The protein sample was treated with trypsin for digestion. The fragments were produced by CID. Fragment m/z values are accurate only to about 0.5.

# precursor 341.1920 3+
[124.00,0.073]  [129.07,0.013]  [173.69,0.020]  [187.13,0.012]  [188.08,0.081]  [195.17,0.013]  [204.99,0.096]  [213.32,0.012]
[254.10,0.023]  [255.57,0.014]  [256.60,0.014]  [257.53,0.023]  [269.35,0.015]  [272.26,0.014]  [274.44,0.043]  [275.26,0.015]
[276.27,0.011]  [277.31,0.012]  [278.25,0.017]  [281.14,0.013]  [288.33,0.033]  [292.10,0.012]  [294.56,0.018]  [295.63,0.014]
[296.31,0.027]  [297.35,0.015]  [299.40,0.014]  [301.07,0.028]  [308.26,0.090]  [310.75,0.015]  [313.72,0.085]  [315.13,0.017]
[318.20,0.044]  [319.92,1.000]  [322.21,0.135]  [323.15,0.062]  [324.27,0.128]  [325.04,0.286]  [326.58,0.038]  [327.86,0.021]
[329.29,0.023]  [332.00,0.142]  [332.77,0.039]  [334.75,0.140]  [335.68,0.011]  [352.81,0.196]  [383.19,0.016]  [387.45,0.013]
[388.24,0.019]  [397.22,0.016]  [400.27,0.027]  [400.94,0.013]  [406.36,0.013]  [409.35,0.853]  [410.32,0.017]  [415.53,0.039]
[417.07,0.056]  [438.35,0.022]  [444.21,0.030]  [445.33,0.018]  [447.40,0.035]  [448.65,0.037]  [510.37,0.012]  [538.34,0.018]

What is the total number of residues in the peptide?
9 residues.

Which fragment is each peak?
324.27  y5++
352.81  y6++
409.35  y7++
322.21  y8+++
204.99  b2
318.20  b3
188.08  b4++
438.35  b8++

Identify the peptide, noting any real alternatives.
1) GM[Oxidation]IGHLHLK (confidence 0.99)

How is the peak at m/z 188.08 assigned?
m/z 188.08 is labelled b4++, which refers to the first 4 residues (GMIG), charge 2+.